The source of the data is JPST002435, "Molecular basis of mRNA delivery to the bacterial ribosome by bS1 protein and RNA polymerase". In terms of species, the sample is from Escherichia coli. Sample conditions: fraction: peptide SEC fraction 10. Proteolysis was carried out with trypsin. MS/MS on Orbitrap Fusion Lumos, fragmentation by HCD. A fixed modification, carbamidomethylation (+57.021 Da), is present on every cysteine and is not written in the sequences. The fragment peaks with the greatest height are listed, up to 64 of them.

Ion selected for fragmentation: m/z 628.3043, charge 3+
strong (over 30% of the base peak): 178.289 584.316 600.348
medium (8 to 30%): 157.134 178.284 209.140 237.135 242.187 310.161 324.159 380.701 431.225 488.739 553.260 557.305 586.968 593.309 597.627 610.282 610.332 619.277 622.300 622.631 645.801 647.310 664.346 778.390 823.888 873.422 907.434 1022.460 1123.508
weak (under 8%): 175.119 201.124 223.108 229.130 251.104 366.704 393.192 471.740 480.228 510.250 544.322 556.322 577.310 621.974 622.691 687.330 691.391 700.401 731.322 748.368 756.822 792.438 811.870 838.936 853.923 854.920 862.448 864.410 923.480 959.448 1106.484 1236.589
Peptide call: HVICHLTDENASISMR (99%)
Modifications: only the fixed ones
Theoretical neutral mass: 1881.8826 Da
Precursor mass error: +4.5 ppm
Share of listed intensity explained: 44%
Cleavages seen: 12 of 15
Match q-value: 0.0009
Protein: DNA-directed RNA polymerase subunit alpha (rpoA, P0A7Z6)
Residues: 128-143
Protein's organism: Escherichia coli
Termini: one end was not made by the enzyme
Order not fixed by the main ion series: I3-C4, S12-I13, S14-M15
Annotation:
175.119 → y1
201.124 → int. SI
209.140 → a2
237.135 → b2
324.159 → b5^2
380.701 → b6^2
393.192 → y3
431.225 → b7^2
488.739 → b8^2
510.250 → b4
553.260 → b9^2
593.309 → y5
610.282 → b10^2
622.300 → prec-H2O^3
622.631 → prec-NH3^3
645.801 → b11^2
647.310 → b5
664.346 → y6
687.330 → y12^2
778.390 → y7
823.888 → y14^2
864.410 → y15-H2O^2
873.422 → y15^2
907.434 → y8
1022.460 → y9
1106.484 → y10-NH3
1123.508 → y10
1236.589 → y11